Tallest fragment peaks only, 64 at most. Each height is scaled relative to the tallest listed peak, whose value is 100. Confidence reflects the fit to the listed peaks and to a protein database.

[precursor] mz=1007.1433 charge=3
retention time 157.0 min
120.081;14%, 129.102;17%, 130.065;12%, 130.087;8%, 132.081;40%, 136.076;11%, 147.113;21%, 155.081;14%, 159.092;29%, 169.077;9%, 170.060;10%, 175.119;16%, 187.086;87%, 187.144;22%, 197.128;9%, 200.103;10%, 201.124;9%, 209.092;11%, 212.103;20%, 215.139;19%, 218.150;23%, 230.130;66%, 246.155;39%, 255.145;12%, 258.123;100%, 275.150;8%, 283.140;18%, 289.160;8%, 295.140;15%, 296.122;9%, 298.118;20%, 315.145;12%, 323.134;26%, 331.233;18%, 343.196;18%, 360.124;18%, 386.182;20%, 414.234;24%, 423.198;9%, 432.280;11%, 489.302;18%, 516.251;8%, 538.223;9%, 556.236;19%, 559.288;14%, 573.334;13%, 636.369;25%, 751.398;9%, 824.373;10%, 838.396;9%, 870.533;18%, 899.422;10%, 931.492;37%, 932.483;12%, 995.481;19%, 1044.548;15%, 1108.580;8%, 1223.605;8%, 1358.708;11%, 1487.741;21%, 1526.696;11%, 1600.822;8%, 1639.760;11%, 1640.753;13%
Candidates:
1. AWQPGGAGTDFLTEDHLDLPM(ox)DFGTIAK (confidence 0.90)
Molecular formula: C135H199N33O44S
Backbone bonds with an ion: 12 of 27
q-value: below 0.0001
Annotated peaks:
120.081;14% [imm. F], 129.102;17% [y1-H2O], 130.065;12% [none], 130.087;8% [y1-NH3], 132.081;40% [none], 136.076;11% [none], 147.113;21% [y1], 155.081;14% [none], 159.092;29% [imm. W], 169.077;9% [none], 170.060;10% [none], 175.119;16% [none], 187.086;87% [none], 187.144;22% [none], 197.128;9% [none], 200.103;10% [none], 201.124;9% [y2-NH3], 209.092;11% [none], 212.103;20% [int PGG], 215.139;19% [none], 218.150;23% [y2], 230.130;66% [a2], 246.155;39% [none], 255.145;12% [none], 258.123;100% [b2], 275.150;8% [none], 283.140;18% [int QPG], 289.160;8% [none], 295.140;15% [none], 296.122;9% [none], 298.118;20% [none], 315.145;12% [none], 323.134;26% [none], 331.233;18% [y3], 343.196;18% [int GTIA], 360.124;18% [int PM(ox)D], 386.182;20% [b3], 414.234;24% [none], 423.198;9% [none], 432.280;11% [y4], 489.302;18% [y5], 516.251;8% [none], 538.223;9% [none], 556.236;19% [none], 559.288;14% [none], 573.334;13% [none], 636.369;25% [y6], 751.398;9% [y7], 824.373;10% [none], 838.396;9% [none], 870.533;18% [none], 899.422;10% [none], 931.492;37% [y9-CH4SO], 932.483;12% [none], 995.481;19% [y9], 1044.548;15% [none], 1108.580;8% [y10], 1223.605;8% [y11], 1358.708;11% [none], 1487.741;21% [none], 1526.696;11% [none], 1600.822;8% [none], 1639.760;11% [none], 1640.753;13% [none]

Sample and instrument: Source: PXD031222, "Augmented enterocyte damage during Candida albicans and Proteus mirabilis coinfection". Organisms in this study: Candida albicans and Proteus mirabilis HI4320. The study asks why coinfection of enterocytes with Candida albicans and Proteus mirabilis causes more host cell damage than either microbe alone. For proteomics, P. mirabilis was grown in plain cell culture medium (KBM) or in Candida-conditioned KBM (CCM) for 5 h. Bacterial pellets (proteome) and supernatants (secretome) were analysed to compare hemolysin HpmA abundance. The sample: strain: HI4320; medium: KBM cell culture medium; treatment: none (unconditioned medium); time: 5 h. The peptides come from proteins digested with trypsin. Data acquired on Q Exactive HF.